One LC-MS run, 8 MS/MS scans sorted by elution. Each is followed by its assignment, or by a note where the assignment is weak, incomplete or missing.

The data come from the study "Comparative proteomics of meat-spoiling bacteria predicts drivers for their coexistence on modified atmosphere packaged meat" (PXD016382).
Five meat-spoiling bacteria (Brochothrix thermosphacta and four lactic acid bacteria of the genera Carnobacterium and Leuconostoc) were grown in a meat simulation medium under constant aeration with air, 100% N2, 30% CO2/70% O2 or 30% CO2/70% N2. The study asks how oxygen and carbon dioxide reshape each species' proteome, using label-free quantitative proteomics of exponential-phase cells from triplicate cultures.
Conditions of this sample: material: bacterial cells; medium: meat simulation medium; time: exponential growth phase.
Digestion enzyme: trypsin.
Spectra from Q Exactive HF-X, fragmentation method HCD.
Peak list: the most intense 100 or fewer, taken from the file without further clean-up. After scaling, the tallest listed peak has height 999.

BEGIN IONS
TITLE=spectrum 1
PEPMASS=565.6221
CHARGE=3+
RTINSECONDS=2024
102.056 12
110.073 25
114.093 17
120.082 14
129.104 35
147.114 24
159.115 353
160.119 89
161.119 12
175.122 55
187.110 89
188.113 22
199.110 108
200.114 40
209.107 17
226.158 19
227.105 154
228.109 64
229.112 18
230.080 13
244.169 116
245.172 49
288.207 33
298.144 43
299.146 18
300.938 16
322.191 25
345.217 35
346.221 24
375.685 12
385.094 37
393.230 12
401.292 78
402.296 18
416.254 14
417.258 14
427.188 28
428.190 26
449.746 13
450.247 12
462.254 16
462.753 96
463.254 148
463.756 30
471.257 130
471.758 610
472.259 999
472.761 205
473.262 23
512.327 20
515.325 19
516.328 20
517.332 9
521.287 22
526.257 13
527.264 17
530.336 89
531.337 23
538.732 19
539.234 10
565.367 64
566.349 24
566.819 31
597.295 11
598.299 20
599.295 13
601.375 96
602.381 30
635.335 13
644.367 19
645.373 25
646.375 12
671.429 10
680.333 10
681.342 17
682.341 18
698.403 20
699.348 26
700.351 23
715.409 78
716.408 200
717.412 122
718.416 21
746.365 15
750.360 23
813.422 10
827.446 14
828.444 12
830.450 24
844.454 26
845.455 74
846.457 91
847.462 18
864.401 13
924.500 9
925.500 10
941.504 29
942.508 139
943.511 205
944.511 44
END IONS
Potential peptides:
- IAHAQNDNNDAELLR with an M+1 precursor (confidence 90%)
Fragment matches: y1 (175.122) | y2 (288.207) | y3 (401.292) | y4 (530.336) | y5 (601.375) | y6 (716.408) | y7 (830.450) | b3 (322.191) | b4 (393.230) | b5 (521.287) | b6 (635.335) | b7 (750.360) | b7^2+ (375.685) | b8 (864.401) | y4-H2O (512.327) | y7-NH3 (813.422) | y13-H2O^2+ (746.365) | b10-NH3^2+ (538.732) | imm E (102.056) | imm H (110.073) | y3 13C (402.296) | y4 13C (531.337) | b10-NH3^2+ 13C (539.234) | y5 13C (602.381) | y6 13C (717.412) | y6 13C2 (718.416)

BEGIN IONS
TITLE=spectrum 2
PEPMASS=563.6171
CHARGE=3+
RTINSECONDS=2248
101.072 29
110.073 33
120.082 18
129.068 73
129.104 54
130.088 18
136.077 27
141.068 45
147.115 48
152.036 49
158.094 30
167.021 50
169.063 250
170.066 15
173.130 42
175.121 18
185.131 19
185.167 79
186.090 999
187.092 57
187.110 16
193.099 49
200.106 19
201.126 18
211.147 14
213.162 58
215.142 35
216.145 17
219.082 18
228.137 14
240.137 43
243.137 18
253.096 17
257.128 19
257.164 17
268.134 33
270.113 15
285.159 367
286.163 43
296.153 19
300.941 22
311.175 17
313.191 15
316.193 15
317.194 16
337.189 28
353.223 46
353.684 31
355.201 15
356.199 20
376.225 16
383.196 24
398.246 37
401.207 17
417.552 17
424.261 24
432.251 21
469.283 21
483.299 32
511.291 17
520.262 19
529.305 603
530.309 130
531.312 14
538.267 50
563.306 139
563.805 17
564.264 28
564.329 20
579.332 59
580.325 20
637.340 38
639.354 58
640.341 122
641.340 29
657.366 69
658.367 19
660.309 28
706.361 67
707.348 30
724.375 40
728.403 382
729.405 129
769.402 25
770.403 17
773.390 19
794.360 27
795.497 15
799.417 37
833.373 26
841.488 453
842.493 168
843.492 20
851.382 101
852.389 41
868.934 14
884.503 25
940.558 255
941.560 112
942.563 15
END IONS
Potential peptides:
- HDLTAVSIGSSDESAAK with an M+1 precursor (confidence 90%)
Fragment matches: y1 (147.115) | y4 (376.225) | y8 (794.360) | y9 (851.382) | b2 (253.096) | b5 (538.267) | b6 (637.340) | b7 (724.375) | y1-H2O (129.104) | y1-NH3 (130.088) | y2-NH3 (201.126) | y9-H2O (833.373) | b5-H2O (520.262) | b7-H2O (706.361) | b7-H2O^2+ (353.684) | imm H (110.073) | y9 13C (852.389)

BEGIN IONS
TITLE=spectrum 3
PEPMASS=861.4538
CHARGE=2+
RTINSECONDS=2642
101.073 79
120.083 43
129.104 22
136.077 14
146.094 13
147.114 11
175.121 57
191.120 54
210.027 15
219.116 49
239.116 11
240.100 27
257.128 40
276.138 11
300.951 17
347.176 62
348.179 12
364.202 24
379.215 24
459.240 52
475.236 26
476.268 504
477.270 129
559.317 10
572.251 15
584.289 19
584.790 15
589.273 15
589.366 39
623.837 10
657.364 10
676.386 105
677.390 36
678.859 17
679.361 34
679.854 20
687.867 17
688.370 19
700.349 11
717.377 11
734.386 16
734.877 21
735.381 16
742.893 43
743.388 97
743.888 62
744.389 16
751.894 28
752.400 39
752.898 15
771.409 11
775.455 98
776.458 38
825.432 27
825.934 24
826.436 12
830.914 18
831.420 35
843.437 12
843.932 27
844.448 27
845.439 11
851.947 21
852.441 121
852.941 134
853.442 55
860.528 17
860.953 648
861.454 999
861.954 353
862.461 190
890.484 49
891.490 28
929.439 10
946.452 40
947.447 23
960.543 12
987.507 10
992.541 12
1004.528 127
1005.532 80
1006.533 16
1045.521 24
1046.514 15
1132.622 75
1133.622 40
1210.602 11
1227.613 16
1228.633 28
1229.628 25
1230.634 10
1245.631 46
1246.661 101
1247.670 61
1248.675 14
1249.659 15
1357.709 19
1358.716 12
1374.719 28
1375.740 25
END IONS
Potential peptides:
- AFQQNKNDVSIPGFR with an M+1 precursor (confidence 99%)
Fragment matches: y1 (175.121) | y3 (379.215) | y4 (476.268) | y6 (676.386) | y7 (775.455) | y8 (890.484) | y9 (1004.528) | y10 (1132.622) | y11 (1246.661) | y11^2+ (623.837) | y12 (1374.719) | y12^2+ (687.867) | y13^2+ (751.894) | y14^2+ (825.432) | b2 (219.116) | b3 (347.176) | b4 (475.236) | b5 (589.273) | b6 (717.377) | b7 (831.420) | b8 (946.452) | b9 (1045.521) | b11 (1245.631) | y4-NH3 (459.240) | y9-NH3 (987.507) | y12-NH3 (1357.709) | y12-H2O^2+ (678.859) | y12-NH3^2+ (679.361) | y13-H2O^2+ (742.893) | y13-NH3^2+ (743.388) | b5-NH3 (572.251) | a2 (191.120) | parent-H2O^2+ (851.947) | parent-NH3^2+ (852.441) | parent^2+ (860.953) | int(QQ) (257.128) | int(FQ) (276.138) | imm Q (101.073) | imm F (120.083) | b3 13C (348.179) | y4 13C (477.270) | y6 13C (677.390) | y12^2+ 13C (688.370) | y13-NH3^2+ 13C (743.888) | y13-NH3^2+ 13C2 (744.389) | y13^2+ 13C (752.400) | y13^2+ 13C2 (752.898) | y7 13C (776.458) | y14^2+ 13C (825.934) | y14^2+ 13C2 (826.436) | parent-NH3^2+ 13C (852.941) | parent-NH3^2+ 13C2 (853.442) | parent^2+ 13C (861.454) | parent^2+ 13C2 (861.954) | parent^2+ 13C3 (862.461) | y8 13C (891.490) | b8 13C (947.447) | y9 13C (1005.532) | y9 13C2 (1006.533) | y10 13C (1133.622) | y11 13C (1247.670) | y11 13C2 (1248.675) | y12-NH3 13C (1358.716)

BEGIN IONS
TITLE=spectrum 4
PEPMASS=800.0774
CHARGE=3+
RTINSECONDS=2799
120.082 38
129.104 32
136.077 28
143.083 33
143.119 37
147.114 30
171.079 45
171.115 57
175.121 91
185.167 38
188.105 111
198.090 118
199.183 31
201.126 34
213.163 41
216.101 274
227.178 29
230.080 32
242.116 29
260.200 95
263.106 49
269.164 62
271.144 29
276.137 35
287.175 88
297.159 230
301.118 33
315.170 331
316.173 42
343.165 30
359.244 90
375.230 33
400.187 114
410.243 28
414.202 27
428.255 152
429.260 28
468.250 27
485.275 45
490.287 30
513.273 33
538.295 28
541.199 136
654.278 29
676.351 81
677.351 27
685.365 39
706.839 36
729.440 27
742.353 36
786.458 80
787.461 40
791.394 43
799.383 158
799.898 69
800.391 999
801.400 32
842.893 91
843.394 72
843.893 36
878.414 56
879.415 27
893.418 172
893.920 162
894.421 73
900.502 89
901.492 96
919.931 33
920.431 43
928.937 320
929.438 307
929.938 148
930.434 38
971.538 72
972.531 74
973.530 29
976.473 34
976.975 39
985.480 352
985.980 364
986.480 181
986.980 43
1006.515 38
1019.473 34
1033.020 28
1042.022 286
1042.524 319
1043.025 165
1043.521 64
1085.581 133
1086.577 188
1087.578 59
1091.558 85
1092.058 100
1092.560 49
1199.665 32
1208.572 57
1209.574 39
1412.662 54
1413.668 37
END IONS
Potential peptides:
- NTVIIATSNAGFSDKSDGELMAR with an M+1 precursor (confidence 99%)
Fragment matches: y1 (175.121) | y4 (490.287) | y6 (676.351) | y8 (878.414) | y9 (1006.515) | y11 (1208.572) | y13 (1412.662) | y13^2+ (706.839) | y14^2+ (742.353) | y16^2+ (842.893) | y17^2+ (893.418) | y18^2+ (928.937) | y19^2+ (985.480) | y20^2+ (1042.022) | y21^2+ (1091.558) | b2 (216.101) | b3 (315.170) | b4 (428.255) | y18-H2O^2+ (919.931) | y18-NH3^2+ (920.431) | y19-H2O^2+ (976.473) | y20-H2O^2+ (1033.020) | b2-H2O (198.090) | b3-H2O (297.159) | b4-H2O (410.243) | a2 (188.105) | a3 (287.175) | int(VI-CO) (185.167) | int(II-CO) (199.183) | int(TV) (201.126) | int(VI) (213.163) | int(II) (227.178) | int(AGF) (276.137) | int(LMA) (316.173) | imm F (120.082) | b4 13C (429.260) | y6 13C (677.351) | y16^2+ 13C (843.394) | y16^2+ 13C2 (843.893) | y8 13C (879.415) | y17^2+ 13C (893.920) | y17^2+ 13C2 (894.421) | y18^2+ 13C (929.438) | y18^2+ 13C2 (929.938) | y18^2+ 13C3 (930.434) | y19-H2O^2+ 13C (976.975) | y19^2+ 13C (985.980) | y19^2+ 13C2 (986.480) | y19^2+ 13C3 (986.980) | y20^2+ 13C (1042.524) | y20^2+ 13C2 (1043.025) | y20^2+ 13C3 (1043.521) | y21^2+ 13C (1092.058) | y21^2+ 13C2 (1092.560) | y11 13C (1209.574) | y13 13C (1413.668)

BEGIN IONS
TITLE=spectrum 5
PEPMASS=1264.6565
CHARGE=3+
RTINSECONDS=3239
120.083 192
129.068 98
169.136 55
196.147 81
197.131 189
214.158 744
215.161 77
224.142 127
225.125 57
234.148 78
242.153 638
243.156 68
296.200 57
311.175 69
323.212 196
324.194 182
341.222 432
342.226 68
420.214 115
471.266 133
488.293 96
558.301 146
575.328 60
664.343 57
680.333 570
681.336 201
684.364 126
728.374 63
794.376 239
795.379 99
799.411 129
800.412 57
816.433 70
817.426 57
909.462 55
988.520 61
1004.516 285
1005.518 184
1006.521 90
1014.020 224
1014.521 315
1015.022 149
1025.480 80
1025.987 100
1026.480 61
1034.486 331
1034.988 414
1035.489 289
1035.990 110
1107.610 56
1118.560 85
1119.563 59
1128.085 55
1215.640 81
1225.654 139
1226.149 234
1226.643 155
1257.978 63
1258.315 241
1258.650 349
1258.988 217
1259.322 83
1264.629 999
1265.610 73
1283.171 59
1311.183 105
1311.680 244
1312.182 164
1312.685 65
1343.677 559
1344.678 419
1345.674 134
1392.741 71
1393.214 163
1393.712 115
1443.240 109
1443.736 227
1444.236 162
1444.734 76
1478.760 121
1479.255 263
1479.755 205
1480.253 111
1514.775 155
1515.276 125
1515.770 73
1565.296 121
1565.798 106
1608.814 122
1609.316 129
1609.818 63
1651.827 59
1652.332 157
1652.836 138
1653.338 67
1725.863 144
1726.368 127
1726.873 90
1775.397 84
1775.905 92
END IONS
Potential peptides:
- QIVFSSTAATYGNPVN(deam)IPIKETDPQNPINPYGESK with an M+1 precursor (confidence 50%)
- QIVFSSTAATYGN(deam)PVNIPIKETDPQNPINPYGESK with an M+1 precursor (confidence 35%)
- QIVFSSTAATYGNPVNIPIKETDPQNPINPYGESK with an M+2 precursor (confidence 5%)
The 1 Da shift has two readings: isotope or deamidation.
Fragment matches (top candidate): y2 (234.148) | y4 (420.214) | y6 (680.333) | y7 (794.376) | y9 (1004.516) | y10 (1118.560) | y12 (1343.677) | y18^2+ (1014.020) | y20^2+ (1128.085) | y22^2+ (1226.149) | y24^2+ (1311.680) | y25^2+ (1393.214) | y26^2+ (1443.736) | y27^2+ (1479.255) | y28^2+ (1514.775) | y29^2+ (1565.296) | y30^2+ (1608.814) | y31^2+ (1652.332) | y32^2+ (1725.863) | y33^2+ (1775.397) | b2 (242.153) | b3 (341.222) | b4 (488.293) | b5 (575.328) | b16 (1651.827) | b2-H2O (224.142) | b2-NH3 (225.125) | b3-H2O (323.212) | b3-NH3 (324.194) | b4-NH3 (471.266) | b5-NH3 (558.301) | b8-H2O (816.433) | b8-NH3 (817.426) | b10-H2O (988.520) | b23-H2O^2+ (1215.640) | a2 (214.158) | parent-H2O^3+ (1258.315) | int(PV-CO) (169.136) | int(PV) (197.131) | int(NPV) (311.175) | int(PIKETD) (684.364) | imm F (120.083) | a2 13C (215.161) | b2 13C (243.156) | b3 13C (342.226) | y6 13C (681.336) | y7 13C (795.379) | y9 13C (1005.518) | y9 13C2 (1006.521) | y18^2+ 13C (1014.521) | y18^2+ 13C2 (1015.022) | y10 13C (1119.563) | y22^2+ 13C (1226.643) | parent-H2O^3+ 13C (1258.650) | parent-H2O^3+ 13C2 (1258.988) | parent-H2O^3+ 13C3 (1259.322) | y24^2+ 13C (1312.182) | y24^2+ 13C2 (1312.685) | y12 13C (1344.678) | y12 13C2 (1345.674) | y25^2+ 13C (1393.712) | y26^2+ 13C (1444.236) | y26^2+ 13C2 (1444.734) | y27^2+ 13C (1479.755) | y27^2+ 13C2 (1480.253) | y28^2+ 13C (1515.276) | y28^2+ 13C2 (1515.770) | y29^2+ 13C (1565.798) | y30^2+ 13C (1609.316) | y30^2+ 13C2 (1609.818) | y31^2+ 13C (1652.836) | y31^2+ 13C2 (1653.338) | y32^2+ 13C (1726.368) | y32^2+ 13C2 (1726.873) | y33^2+ 13C (1775.905)

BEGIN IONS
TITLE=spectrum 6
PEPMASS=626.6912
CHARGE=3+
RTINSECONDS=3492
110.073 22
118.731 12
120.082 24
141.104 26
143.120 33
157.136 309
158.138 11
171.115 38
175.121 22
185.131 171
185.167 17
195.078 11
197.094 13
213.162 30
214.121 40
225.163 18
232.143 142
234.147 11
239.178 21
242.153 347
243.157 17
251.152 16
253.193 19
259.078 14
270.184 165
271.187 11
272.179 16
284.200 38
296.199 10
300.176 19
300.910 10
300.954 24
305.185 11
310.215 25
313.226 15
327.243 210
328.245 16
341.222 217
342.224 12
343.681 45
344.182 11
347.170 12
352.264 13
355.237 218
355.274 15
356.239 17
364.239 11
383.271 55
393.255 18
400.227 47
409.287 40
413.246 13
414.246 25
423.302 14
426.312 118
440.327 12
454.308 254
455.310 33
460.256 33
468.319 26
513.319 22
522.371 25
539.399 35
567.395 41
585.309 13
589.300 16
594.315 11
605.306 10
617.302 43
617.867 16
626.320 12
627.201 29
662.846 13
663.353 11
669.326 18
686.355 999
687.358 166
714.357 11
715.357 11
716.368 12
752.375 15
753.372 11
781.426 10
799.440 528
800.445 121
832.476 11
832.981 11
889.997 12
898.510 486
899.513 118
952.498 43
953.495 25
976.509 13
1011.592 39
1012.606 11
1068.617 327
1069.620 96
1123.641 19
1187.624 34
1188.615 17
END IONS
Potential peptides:
- VNLILHPADDLM(ox)QILR with an M+1 precursor (confidence 25%)
Fragment matches: y1 (175.121) | y10 (1187.624) | y10^2+ (594.315) | y11^2+ (662.846) | y14^2+ (832.476) | b2 (214.121) | y10-H2O^2+ (585.309) | b2-NH3 (197.094) | imm H (110.073) | y11^2+ 13C (663.353) | y14^2+ 13C (832.981)

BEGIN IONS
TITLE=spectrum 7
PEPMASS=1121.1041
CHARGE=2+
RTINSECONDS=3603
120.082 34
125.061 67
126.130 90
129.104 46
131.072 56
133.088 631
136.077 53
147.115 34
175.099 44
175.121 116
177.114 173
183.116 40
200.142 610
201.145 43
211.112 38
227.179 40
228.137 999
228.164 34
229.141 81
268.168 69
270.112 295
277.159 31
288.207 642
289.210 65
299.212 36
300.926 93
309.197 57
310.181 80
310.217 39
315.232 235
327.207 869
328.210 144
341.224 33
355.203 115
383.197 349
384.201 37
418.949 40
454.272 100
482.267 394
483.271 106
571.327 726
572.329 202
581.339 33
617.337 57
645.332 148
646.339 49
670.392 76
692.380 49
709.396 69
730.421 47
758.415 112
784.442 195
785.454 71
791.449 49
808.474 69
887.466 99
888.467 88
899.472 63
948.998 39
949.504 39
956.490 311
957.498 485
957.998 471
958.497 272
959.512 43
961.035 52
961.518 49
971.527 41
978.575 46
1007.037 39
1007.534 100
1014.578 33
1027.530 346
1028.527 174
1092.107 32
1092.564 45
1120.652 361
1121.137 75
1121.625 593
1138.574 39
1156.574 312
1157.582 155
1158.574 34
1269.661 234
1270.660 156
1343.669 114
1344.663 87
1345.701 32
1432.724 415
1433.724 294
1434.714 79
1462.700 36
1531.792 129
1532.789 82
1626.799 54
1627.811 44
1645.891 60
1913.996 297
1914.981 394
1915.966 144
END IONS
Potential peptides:
- NLVPGDLVYLEAGDNVPADLR with an M+1 precursor (confidence 99%)
Fragment matches: y1 (175.121) | y2 (288.207) | y5 (571.327) | y6 (670.392) | y7 (784.442) | y8 (899.472) | y9 (956.490) | y10 (1027.530) | y11 (1156.574) | y12 (1269.661) | y13 (1432.724) | y14 (1531.792) | y18 (1913.996) | y18^2+ (957.498) | y19^2+ (1007.037) | b2 (228.137) | b3 (327.207) | b7 (709.396) | b8 (808.474) | b9 (971.527) | b2-NH3 (211.112) | b3-H2O (309.197) | b3-NH3 (310.181) | a2 (200.142) | a3 (299.212) | int(VPA) (268.168) | int(PGD) (270.112) | int(YL) (277.159) | int(LVP) (310.217) | int(PGDL) (383.197) | int(PGDLV) (482.267) | int(PGDLVY) (645.332) | imm Y (136.077) | a2 13C (201.145) | b2 13C (229.141) | y2 13C (289.210) | b3 13C (328.210) | int(PGDL) 13C (384.201) | int(PGDLV) 13C (483.271) | y5 13C (572.329) | int(PGDLVY) 13C (646.339) | y18^2+ 13C (957.998) | y18^2+ 13C2 (958.497) | y19^2+ 13C (1007.534) | y10 13C (1028.527) | y11 13C (1157.582) | y12 13C (1270.660) | y13 13C (1433.724) | y14 13C (1532.789)

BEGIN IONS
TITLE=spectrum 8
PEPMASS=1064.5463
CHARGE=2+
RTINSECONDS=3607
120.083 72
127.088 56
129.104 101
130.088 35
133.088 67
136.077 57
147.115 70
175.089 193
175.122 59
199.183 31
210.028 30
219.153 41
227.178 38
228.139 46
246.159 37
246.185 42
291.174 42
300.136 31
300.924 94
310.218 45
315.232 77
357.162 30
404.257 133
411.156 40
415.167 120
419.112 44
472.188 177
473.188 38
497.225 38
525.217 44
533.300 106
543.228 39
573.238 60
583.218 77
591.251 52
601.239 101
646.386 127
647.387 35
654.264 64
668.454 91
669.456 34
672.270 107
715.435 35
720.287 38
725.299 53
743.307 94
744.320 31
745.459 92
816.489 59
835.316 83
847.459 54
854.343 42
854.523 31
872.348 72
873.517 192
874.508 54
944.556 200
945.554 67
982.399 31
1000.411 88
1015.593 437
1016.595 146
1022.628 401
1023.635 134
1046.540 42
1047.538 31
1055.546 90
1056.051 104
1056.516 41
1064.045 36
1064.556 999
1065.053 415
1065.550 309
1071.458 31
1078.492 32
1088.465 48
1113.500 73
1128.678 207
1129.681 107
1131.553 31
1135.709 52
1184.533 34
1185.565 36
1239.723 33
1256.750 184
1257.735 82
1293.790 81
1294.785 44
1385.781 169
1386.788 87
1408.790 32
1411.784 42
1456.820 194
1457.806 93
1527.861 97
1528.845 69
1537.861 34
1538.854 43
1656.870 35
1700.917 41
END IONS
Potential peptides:
- GPW(ox)DEAAEQIAAGAVLEGTVK (confidence 70%)
Fragment matches: y1 (147.115) | y2 (246.185) | y4 (404.257) | y5 (533.300) | y6 (646.386) | y7 (745.459) | y8 (816.489) | y9 (873.517) | y10 (944.556) | y11 (1015.593) | y12 (1128.678) | y13 (1256.750) | y14 (1385.781) | y15 (1456.820) | y16 (1527.861) | b3 (357.162) | b4 (472.188) | b5 (601.239) | b6 (672.270) | b7 (743.307) | b8 (872.348) | b9 (1000.411) | b10 (1113.500) | b11 (1184.533) | y1-H2O (129.104) | y1-NH3 (130.088) | y13-NH3 (1239.723) | b5-H2O (583.218) | b6-H2O (654.264) | b7-H2O (725.299) | b8-H2O (854.343) | b9-H2O (982.399) | a2 (127.088) | a5 (573.238) | parent-H2O^2+ (1055.546) | int(GAV) (228.139) | int(PW(ox)) (300.136) | int(PW(ox)D) (415.167) | b4 13C (473.188) | y6 13C (647.387) | y10 13C (945.554) | y11 13C (1016.595) | parent-H2O^2+ 13C (1056.051) | y12 13C (1129.681) | y14 13C (1386.788)